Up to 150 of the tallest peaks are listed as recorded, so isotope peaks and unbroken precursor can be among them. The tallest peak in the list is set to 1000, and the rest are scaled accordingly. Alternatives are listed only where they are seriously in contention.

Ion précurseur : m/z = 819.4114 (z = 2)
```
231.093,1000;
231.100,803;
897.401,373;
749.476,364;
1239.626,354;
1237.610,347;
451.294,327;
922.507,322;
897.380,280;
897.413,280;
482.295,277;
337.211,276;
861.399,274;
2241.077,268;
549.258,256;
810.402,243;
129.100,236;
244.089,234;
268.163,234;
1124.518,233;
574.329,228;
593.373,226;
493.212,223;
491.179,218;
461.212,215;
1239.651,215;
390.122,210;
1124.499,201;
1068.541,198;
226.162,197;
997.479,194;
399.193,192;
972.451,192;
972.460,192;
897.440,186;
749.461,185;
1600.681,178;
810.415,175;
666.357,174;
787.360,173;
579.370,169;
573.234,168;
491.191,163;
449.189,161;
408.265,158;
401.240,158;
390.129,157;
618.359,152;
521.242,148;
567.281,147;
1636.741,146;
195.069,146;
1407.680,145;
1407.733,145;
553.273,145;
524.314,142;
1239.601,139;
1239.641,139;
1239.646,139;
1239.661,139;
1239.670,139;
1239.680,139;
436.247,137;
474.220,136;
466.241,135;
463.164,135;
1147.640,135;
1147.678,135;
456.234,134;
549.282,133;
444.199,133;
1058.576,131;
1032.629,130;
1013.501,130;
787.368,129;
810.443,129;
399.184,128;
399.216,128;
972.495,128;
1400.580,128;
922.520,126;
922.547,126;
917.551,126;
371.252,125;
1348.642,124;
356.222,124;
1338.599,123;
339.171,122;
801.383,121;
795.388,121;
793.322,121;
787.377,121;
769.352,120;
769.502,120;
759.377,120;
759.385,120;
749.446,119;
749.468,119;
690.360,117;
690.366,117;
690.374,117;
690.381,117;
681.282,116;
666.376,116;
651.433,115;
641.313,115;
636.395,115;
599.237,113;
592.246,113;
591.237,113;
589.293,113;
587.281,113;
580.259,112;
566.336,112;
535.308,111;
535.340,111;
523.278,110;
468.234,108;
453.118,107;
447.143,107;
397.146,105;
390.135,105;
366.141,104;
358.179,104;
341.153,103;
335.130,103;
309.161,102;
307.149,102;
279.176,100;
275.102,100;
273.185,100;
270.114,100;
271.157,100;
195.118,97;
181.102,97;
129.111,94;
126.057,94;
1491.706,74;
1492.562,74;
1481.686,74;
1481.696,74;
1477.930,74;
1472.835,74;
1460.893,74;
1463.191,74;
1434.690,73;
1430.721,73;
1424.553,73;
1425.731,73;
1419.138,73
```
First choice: [Gln->pyro-Glu]-QYDTPKAGKPGLPAPD [90%]
Molecular formula: C74H112N18O24; Error: -0.9 ppm; Bond coverage: 8 of 15; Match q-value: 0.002; Protein match: Discoidin, CUB and LCCL domain-containing protein 2 (DCBLD2, Q96PD2); Position in protein: 731-746; Neutral mass: 1636.808 Da
Fragment ions: y2 at 231.100 | y10 at 922.507 | precursor-H2O^2 at 810.402 | y12^2 at 574.329 | b4 at 491.179 | y7 at 666.357 | b7 at 787.360 | b3 at 390.129 | b14 at 1407.733 | b12 at 1239.641 | y12 at 1147.640 | y4 at 399.184 | b9 at 972.495 | b7-H2O at 769.352 | b2 at 275.102

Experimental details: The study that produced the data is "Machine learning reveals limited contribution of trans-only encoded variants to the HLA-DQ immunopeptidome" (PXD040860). The origin of the sample is Homo sapiens. Digestion enzyme: none used. Data were collected on TripleTOF 5600.